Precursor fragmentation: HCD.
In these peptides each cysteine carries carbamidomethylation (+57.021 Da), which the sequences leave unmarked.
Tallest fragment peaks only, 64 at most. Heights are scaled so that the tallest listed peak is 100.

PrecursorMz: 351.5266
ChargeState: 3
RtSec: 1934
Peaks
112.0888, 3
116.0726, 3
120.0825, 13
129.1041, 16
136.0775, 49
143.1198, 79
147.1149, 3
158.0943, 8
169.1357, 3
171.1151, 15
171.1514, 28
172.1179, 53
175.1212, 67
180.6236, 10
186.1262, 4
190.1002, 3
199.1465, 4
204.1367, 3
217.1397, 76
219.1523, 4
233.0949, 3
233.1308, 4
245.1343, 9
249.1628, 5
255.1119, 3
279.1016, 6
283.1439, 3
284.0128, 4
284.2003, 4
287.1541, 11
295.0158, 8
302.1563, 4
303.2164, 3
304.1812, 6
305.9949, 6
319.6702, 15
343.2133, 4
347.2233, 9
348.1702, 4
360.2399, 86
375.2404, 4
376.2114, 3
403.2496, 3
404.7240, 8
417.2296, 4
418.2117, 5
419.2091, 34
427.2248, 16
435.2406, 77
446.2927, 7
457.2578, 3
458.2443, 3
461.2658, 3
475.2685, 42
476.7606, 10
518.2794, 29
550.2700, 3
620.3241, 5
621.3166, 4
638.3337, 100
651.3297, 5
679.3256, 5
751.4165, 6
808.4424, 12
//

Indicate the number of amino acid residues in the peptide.
A total of 9 residues.

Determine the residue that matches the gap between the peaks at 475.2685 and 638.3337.
Observed difference: 163.0652. Matching residue: tyrosine (Y). Residue mass: 163.0633.

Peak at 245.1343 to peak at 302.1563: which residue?
The residue matching the gap of 57.0220 is glycine (G), residue mass 57.0215.

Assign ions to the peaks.
mz,ion
112.0888,Imm-R-NH3
136.0775,Imm-Y
143.1198,internal-LG-CO
158.0943,y1-NH3
171.1151,internal-LG
175.1212,y1
180.6236,y3++
186.1262,internal-GK
217.1397,a2
245.1343,b2
279.1016,internal-YD
284.2003,internal-LGI
302.1563,b3
303.2164,y2
319.6702,y5++
343.2133,y3-NH3
360.2399,y3
376.2114,y6++
404.7240,y7++
457.2578,y4-H2O
458.2443,y4-NH3
461.2658,y8++
475.2685,y4
620.3241,y5-H2O
638.3337,y5
751.4165,y6
808.4424,y7

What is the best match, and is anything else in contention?
MLGIYDGKR [0.99]

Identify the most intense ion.
m/z 638.3337, ion y5, the last 5 residues (YDGKR), charge 1+.